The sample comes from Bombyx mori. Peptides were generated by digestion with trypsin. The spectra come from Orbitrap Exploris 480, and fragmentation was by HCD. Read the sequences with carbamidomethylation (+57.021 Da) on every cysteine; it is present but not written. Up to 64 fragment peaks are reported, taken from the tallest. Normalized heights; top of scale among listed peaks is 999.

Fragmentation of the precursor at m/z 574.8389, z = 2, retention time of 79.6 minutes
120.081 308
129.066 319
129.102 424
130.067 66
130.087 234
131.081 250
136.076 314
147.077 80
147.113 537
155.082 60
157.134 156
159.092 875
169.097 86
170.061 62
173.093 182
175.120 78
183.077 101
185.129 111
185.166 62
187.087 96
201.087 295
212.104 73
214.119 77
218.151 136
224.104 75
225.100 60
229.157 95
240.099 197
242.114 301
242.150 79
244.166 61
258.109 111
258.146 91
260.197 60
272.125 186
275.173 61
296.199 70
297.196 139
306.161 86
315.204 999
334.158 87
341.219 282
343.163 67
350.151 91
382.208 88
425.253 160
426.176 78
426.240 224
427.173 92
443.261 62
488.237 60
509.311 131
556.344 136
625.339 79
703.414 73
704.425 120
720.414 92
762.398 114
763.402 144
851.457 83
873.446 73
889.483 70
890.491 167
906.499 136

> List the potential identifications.
LALNDIPAPPK
Est. probability: 0.99

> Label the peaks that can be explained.
147.113 y1 | 129.102 y1-H2O | 341.219 y3 | 130.087 y1-NH3 | 426.240 y8++ | 157.134 a2 | 509.311 y5 | 185.129 b2 | 851.457 y8 | 244.166 y2